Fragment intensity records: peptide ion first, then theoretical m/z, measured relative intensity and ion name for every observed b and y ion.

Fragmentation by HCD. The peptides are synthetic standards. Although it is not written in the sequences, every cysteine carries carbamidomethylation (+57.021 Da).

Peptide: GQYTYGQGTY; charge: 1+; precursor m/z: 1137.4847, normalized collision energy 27
• 450.198[100.00] (b_4)
• 349.151[75.98] (b_3)
• 670.283[68.99] (b_6)
• 688.294[58.98] (y_6)
• 186.087[54.00] (b_2)
• 613.262[46.00] (b_5)
• 525.230[38.99] (y_5)
• 798.342[31.01] (b_7)
• 468.209[28.00] (y_4)
• 789.341[25.00] (y_7)
• 855.363[18.01] (b_8)
• 340.150[16.00] (y_3)
• 952.405[15.00] (y_8)
• 956.411[13.00] (b_9)
• 283.129[12.00] (y_2)
• 182.081[11.00] (y_1)

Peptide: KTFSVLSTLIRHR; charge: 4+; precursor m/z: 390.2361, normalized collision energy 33
• 441.767[100.00] (y_7^2)
• 498.309[49.00] (y_8^2)
• 175.119[29.00] (y_1)
• 398.251[17.00] (y_6^2)
• 563.319[14.00] (b_5)
• 464.250[11.00] (b_4)
• 312.178[7.00] (y_2)
• 347.727[6.00] (y_5^2)
• 230.150[2.00] (b_2)
• 291.185[2.00] (y_4^2)
• 377.218[2.00] (b_3)
• 382.221[2.00] (b_7^2)
• 468.279[2.00] (y_3)
• 547.843[2.00] (y_9^2)

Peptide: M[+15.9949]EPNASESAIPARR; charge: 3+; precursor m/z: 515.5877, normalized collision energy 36
• 634.839[100.00] (y_12^2)
• 586.313[26.00] (y_11^2)
• 175.119[17.00] (y_1)
• 529.291[17.00] (y_10^2)
• 499.310[16.00] (y_4)
• 493.773[10.00] (y_9^2)
• 385.735[9.00] (y_7^2)
• 277.085[8.00] (b_2)
• 250.159[7.00] (y_4^2)
• 450.257[5.00] (y_8^2)
• 770.463[4.00] (y_7)
• 699.360[3.00] (y_13^2)
• 899.506[3.00] (y_8)
• 986.538[3.00] (y_9)
• 306.701[1.00] (y_5^2)
• 342.219[1.00] (y_6^2)

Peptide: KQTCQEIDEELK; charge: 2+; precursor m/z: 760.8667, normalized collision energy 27
• 1264.573[100.00] (y_10)
• 260.197[64.99] (y_2)
• 1261.536[60.01] (b_10)
• 1003.451[52.00] (b_8)
• 518.282[47.00] (y_4)
• 147.113[37.99] (y_1)
• 1374.621[37.01] (b_11)
• 1392.631[35.01] (y_11)
• 687.814[34.01] (b_11^2)
• 633.309[31.01] (y_5)
• 1163.525[28.00] (y_9)
• 696.819[25.00] (y_11^2)
• 875.436[21.00] (y_7)
• 888.424[21.00] (b_7)
• 746.393[20.00] (y_6)
• 1132.494[18.01] (b_9)
• 257.161[17.00] (b_2)
• 389.239[15.00] (y_3)
• 775.340[13.00] (b_6)
• 358.208[10.00] (b_3)
• 566.751[10.00] (b_9^2)
• 631.272[10.00] (b_10^2)
• 646.298[7.00] (b_5)
• 502.229[4.00] (b_8^2)
• 582.266[4.00] (y_9^2)

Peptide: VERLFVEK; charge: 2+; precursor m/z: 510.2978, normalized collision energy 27
• 873.483[100.00] (b_7)
• 744.440[74.02] (b_6)
• 147.113[58.98] (y_1)
• 645.372[33.01] (b_5)
• 276.155[31.01] (y_2)
• 396.242[15.00] (y_6^2)
• 375.224[9.00] (y_3)
• 385.219[7.00] (b_3)
• 229.118[5.00] (b_2)
• 498.303[5.00] (b_4)
• 791.477[5.00] (y_6)
• 323.190[4.00] (b_5^2)
• 437.245[4.00] (b_7^2)
• 460.764[4.00] (y_7^2)
• 635.376[4.00] (y_5)
• 920.520[4.00] (y_7)
• 372.724[3.00] (b_6^2)
• 522.292[3.00] (y_4)

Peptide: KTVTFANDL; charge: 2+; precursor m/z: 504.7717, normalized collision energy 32
• 132.102[100.00] (y_1)
• 247.129[83.98] (y_2)
• 577.334[66.02] (b_5)
• 877.441[58.01] (b_8)
• 648.372[40.99] (b_6)
• 329.218[39.99] (b_3)
• 430.266[33.01] (b_4)
• 762.414[20.00] (b_7)
• 230.150[16.00] (b_2)
• 361.172[14.00] (y_3)
• 439.224[8.00] (b_8^2)
• 432.209[7.00] (y_4)
• 324.689[5.00] (b_6^2)
• 579.277[4.00] (y_5)
• 381.711[3.00] (b_7^2)
• 680.325[2.00] (y_6)

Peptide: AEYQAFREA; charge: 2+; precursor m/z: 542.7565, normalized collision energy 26
• 593.304[100.00] (y_5)
• 884.426[70.02] (y_7)
• 721.363[56.98] (y_6)
• 201.087[52.98] (b_2)
• 522.267[38.99] (y_4)
• 442.717[32.01] (y_7^2)
• 375.199[16.00] (y_3)
• 364.150[11.00] (b_3)
• 492.209[6.00] (b_4)
• 866.416[6.00] (b_7)
• 361.185[5.00] (y_6^2)
• 563.246[5.00] (b_5)
• 995.458[3.00] (b_8)
• 1013.469[3.00] (y_8)
• 433.711[2.00] (b_7^2)
• 219.098[1.00] (y_2)
• 498.233[1.00] (b_8^2)

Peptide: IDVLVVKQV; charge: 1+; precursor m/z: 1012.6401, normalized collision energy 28
• 540.339[100.00] (b_5)
• 895.561[77.00] (b_8)
• 441.271[56.01] (b_4)
• 374.240[54.00] (y_3)
• 328.187[45.00] (b_3)
• 473.308[38.99] (y_4)
• 639.408[36.01] (b_6)
• 784.529[18.99] (y_7)
• 246.145[13.00] (y_2)
• 572.377[12.00] (y_5)
• 767.503[10.00] (b_7)
• 229.118[8.00] (b_2)
• 685.461[4.00] (y_6)

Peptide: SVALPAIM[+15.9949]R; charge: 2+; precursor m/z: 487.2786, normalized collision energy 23
• 258.145[100.00] (b_3)
• 603.328[89.01] (y_5)
• 187.108[38.99] (b_2)
• 302.168[35.01] (y_5^2)
• 371.229[32.01] (b_4)
• 787.449[28.00] (y_7)
• 358.710[10.00] (y_6^2)
• 716.412[7.00] (y_6)
• 394.228[5.00] (y_7^2)
• 506.276[2.00] (y_4)

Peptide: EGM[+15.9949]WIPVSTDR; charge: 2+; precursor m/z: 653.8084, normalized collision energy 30
• 674.347[100.00] (y_6)
• 334.107[12.00] (b_3)
• 973.510[11.00] (y_8)
• 787.431[10.00] (y_7)
• 520.186[6.00] (b_4)
• 175.119[5.00] (y_1)
• 478.226[4.00] (y_4)
• 633.270[3.00] (b_5)
• 337.677[1.00] (y_6^2)
• 391.194[1.00] (y_3)
• 577.294[1.00] (y_5)

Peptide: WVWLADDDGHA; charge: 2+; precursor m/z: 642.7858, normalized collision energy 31
• 999.417[100.00] (y_9)
• 700.253[87.99] (y_7)
• 286.155[64.01] (b_2)
• 813.337[58.01] (y_8)
• 629.216[30.00] (y_6)
• 472.234[20.00] (b_3)
• 227.114[17.00] (y_2)
• 399.162[16.00] (y_4)
• 284.135[15.00] (y_3)
• 514.189[14.00] (y_5)
• 1098.485[10.00] (y_10)
• 585.318[8.00] (b_4)
• 500.212[4.00] (y_9^2)

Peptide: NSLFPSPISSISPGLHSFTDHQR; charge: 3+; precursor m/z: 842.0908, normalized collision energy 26
• 1032.019[100.00] (y_19^2)
• 315.166[43.99] (b_3)
• 1105.553[24.00] (y_20^2)
• 939.977[20.00] (y_17^2)
• 834.908[12.00] (y_15^2)
• 202.082[9.00] (b_2)
• 440.236[8.00] (y_3)
• 462.235[8.00] (b_4)
• 983.492[7.00] (y_18^2)
• 1294.629[7.00] (y_11)
• 1381.661[7.00] (y_12)
• 175.119[3.00] (y_1)
• 890.411[3.00] (y_7)
• 1027.470[3.00] (y_8)
• 647.818[2.00] (y_11^2)
• 1162.095[2.00] (y_21^2)
• 691.334[1.00] (y_12^2)
• 891.450[1.00] (y_16^2)

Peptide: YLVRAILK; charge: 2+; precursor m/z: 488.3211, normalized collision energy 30
• 829.529[100.00] (b_7)
• 716.445[85.99] (b_6)
• 147.113[71.00] (y_1)
• 699.488[52.98] (y_6)
• 260.197[31.01] (y_2)
• 277.155[18.99] (b_2)
• 812.572[18.01] (y_7)
• 603.361[17.00] (b_5)
• 406.789[11.00] (y_7^2)
• 600.419[8.00] (y_5)
• 532.324[6.00] (b_4)
• 302.184[5.00] (b_5^2)
• 358.726[5.00] (b_6^2)
• 350.247[4.00] (y_6^2)
• 444.318[3.00] (y_4)
• 373.281[1.00] (y_3)

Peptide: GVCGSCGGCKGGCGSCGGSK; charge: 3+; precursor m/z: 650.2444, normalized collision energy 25
• 896.818[100.00] (y_18^2)
• 816.803[81.85] (y_17^2)
• 744.776[20.46] (y_15^2)
• 664.761[19.33] (y_14^2)
• 788.292[18.19] (y_16^2)
• 317.128[11.36] (b_3)
• 157.097[9.09] (b_2)
• 926.345[6.82] (y_10)
• 636.250[4.55] (y_13^2)
• 652.272[4.55] (y_7)
• 461.181[2.27] (b_5)
• 595.250[2.27] (y_6)
• 607.739[2.27] (y_12^2)
• 812.303[2.27] (y_8)
• 869.324[2.27] (y_9)
• 348.188[1.14] (y_4)
• 374.149[1.14] (b_4)
• 508.218[1.14] (y_5)
• 527.724[1.14] (y_11^2)